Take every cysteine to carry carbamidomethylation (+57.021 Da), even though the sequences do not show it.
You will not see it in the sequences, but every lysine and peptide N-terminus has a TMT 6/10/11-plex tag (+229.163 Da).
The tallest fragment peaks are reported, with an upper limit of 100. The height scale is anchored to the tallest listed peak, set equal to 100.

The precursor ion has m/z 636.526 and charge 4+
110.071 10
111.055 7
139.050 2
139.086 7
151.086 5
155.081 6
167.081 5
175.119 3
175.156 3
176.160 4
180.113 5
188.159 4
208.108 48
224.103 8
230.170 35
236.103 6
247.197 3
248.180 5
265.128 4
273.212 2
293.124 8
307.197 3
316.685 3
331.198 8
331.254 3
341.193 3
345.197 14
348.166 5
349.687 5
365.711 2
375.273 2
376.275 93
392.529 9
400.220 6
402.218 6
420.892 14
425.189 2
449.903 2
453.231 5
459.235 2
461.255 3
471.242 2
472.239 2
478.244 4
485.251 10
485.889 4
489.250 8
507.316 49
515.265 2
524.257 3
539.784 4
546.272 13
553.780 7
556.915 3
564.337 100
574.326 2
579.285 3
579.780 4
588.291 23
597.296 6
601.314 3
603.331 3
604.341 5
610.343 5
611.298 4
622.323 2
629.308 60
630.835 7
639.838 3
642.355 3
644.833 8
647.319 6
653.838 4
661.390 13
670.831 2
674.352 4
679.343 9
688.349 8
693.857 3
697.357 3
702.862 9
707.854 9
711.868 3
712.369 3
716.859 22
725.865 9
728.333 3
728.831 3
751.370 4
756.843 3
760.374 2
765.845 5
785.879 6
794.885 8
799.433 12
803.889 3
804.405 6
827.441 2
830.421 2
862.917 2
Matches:
1. DGSGTPS(ph)RHSLSGS(ph)S(ph)PGMK | 55%
2. DGSGT(ph)PSRHSLSGS(ph)S(ph)PGMK | 25%
3. DGSGTPS(ph)RHSLS(ph)GSS(ph)PGMK | 10%
From protein: Serine/arginine repetitive matrix protein 2 (SRRM2, Q9UQ35)
Species: Homo sapiens
Observed mass: 2542.075 Da
Annotated peaks (best match): y1 376.275, y2 507.316, y3 564.337, y4 661.390, y4 2+ 331.198, b1 345.197, b2 402.218, b3 489.250, b4 546.272, b5 647.319, y5-H3PO4 2+ 365.711, b3-H2O 471.242, b5-H2O 629.308, b8-H3PO4 2+ 485.251, b9-H3PO4 2+ 553.780, b10-H3PO4 2+ 597.296, b11-H3PO4 2+ 653.838, b12-H3PO4 2+ 697.357, b13-H3PO4 2+ 725.865, b13-H2O 2+ 765.845, a3 461.255, int(PG) 155.081, immonium H 110.071, cleaved tag 230.170

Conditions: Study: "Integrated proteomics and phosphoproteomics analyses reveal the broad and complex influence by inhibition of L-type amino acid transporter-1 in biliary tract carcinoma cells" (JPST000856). Species: Homo sapiens. Recorded for this sample: strain: KKU-213; material: biliary tract cancer cells; extract: IMAC phosphopeptide enrichment. Cleavage enzyme: trypsin. Measured on Q Exactive.